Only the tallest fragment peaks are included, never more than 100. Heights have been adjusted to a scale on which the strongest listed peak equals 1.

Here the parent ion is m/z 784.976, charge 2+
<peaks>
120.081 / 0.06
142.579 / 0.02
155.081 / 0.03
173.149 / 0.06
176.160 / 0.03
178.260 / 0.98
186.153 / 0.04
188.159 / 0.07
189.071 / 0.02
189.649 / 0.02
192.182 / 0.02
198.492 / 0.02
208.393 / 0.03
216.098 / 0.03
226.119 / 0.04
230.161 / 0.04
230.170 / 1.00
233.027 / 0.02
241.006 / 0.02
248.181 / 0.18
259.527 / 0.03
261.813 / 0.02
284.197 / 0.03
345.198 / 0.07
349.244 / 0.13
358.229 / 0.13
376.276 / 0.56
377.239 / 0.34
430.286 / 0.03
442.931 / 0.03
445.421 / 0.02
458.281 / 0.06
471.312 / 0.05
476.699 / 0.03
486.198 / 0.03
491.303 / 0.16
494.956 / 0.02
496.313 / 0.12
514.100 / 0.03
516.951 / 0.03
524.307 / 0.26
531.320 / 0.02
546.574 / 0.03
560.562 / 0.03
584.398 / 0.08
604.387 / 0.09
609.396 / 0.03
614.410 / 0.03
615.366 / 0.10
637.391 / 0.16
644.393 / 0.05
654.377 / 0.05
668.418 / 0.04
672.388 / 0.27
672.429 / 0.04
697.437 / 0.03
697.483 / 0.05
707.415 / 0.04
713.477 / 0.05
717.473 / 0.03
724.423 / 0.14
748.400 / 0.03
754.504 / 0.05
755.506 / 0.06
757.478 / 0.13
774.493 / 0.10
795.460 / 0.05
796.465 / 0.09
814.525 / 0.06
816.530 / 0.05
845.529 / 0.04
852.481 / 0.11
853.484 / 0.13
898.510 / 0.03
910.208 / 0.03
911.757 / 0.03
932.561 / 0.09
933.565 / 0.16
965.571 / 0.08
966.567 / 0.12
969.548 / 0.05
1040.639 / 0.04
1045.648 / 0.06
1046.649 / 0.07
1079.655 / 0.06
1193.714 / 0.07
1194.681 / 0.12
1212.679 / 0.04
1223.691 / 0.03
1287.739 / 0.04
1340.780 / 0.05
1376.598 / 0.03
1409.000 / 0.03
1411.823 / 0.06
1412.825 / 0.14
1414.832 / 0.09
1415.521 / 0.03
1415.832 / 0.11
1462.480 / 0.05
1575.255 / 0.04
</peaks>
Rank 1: [TMT6plex]-FFLSAGLIDK[TMT6plex] [0.99]
Mods: a TMT 6/10/11-plex tag on the N-terminus and a TMT 6/10/11-plex tag on K10; Calculated mass: 1567.9380 Da; Explained intensity: 42%; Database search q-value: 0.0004; Protein match: Transmembrane protein 43 (Tmem43, G3GS14); Species: Cricetulus griseus; Order not shown by the fragments: none
Interpreted peaks:
120.081  F immonium
216.098  internal-SAG
230.170  cleaved tag
284.197  internal-GLI
349.244  a1
376.276  y1
377.239  b1
491.303  y2
496.313  a2
524.307  b2
604.387  y3
609.396  a3
637.391  b3
717.473  y4
724.423  b4
774.493  y5
795.460  b5
845.529  y6
852.481  b6
932.561  y7
965.571  b7
1045.648  y8
1046.649  y8 iso1

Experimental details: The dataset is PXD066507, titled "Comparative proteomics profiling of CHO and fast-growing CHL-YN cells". organism=Cricetulus griseus. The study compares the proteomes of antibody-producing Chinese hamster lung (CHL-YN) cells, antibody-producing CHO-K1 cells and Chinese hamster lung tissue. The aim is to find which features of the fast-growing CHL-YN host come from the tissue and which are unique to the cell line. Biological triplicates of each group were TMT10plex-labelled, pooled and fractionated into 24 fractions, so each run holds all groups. Sample conditions: tmt channels: CHO-K1-IgG cells, CHL-YN-IgG cells, lung tissue (triplicates); fraction: 23. The digestion used trypsin. The fragmentation method was HCD, and the measurements were made on Orbitrap Fusion Lumos.